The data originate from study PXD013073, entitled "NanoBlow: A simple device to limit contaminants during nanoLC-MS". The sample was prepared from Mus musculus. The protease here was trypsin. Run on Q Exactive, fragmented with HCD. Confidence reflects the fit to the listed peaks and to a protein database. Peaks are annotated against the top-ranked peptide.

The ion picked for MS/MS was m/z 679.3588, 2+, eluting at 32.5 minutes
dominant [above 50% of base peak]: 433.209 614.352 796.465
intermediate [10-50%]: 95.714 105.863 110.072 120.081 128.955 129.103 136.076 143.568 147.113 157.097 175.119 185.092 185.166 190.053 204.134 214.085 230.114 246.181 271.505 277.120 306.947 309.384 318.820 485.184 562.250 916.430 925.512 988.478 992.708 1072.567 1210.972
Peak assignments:
  147.113 y1
  796.465 y7
  925.512 y8
  1072.567 y9
  185.092 b2
  433.209 b4
  562.250 b5
  129.103 y1-H2O
  157.097 a2
  120.081 Imm-F
Candidates, best first:
* SPTFEPERPVAK - 0.90
Mods: none | Calculated monoisotopic mass: 1356.7038 Da | Mass error: -0.5 ppm | Intensity explained: 42% | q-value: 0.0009 | Source protein: Secernin-3 (Scrn3, Q3TMH2) | Position in protein: 324-335 | Protein's organism: Mus musculus | Neutral mass: 1356.703 Da | Order taken from the database: S1-P2, P6-A11